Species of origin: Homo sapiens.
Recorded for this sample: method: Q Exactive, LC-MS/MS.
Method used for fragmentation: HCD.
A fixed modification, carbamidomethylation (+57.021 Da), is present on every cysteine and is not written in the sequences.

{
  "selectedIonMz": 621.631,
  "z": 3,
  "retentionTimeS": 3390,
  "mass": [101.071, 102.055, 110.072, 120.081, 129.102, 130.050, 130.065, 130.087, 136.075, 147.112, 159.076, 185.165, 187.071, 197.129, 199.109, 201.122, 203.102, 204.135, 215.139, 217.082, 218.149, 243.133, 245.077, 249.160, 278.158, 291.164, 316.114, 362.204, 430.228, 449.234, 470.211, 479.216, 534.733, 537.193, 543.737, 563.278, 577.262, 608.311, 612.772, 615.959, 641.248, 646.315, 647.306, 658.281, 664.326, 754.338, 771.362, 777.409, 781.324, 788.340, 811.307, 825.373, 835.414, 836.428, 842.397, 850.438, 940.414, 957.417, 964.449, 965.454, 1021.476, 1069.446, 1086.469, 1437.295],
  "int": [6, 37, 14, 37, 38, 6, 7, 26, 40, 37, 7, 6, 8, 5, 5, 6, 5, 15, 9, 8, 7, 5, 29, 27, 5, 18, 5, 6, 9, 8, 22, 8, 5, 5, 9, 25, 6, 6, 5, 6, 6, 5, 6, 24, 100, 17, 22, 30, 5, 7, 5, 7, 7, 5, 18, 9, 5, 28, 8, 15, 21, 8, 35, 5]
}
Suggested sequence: QERDELADEITNSASGK, probability 0.99
Formula: C74H123N23O33
Matched intensity: 72%
From protein: Myosin-10 (MYH10, P35580)
Observed mass: 1861.871 Da
Order not shown by the fragments: Q1-E5
Labelled peaks: 664.33 is y_7 | 129.10 is y_1-H2O | 147.11 is y_1 | 102.06 is imm E | 1086.47 is b_9 | 777.41 is y_8 | 245.08 is DE internal | 957.42 is b_8 | 130.09 is y_1-NH3 | 563.28 is y_6 | 658.28 is b_5 | 470.21 is b_8-H2O++ | 771.36 is b_6 | 1021.48 is y_10 | 842.40 is b_7 | 291.16 is y_3 | 754.34 is b_6-NH3 | 204.14 is y_2 | 543.74 is b_9++ | 215.14 is IT internal | 479.22 is b_8++ | 449.23 is y_5 | 1069.45 is b_9-NH3 | 217.08 is DE-CO internal | 187.07 is AD internal | 825.37 is b_7-NH3 | 159.08 is SA internal | 641.25 is b_5-NH3 | 647.31 is y_7-NH3 | 101.07 is a_1 | 615.96 is prec-NH3+++ | 362.20 is y_4 | 197.13 is IT-H2O internal | 243.13 is EL internal | 316.11 is ADE internal | 534.73 is b_9-H2O++ | 646.32 is y_7-H2O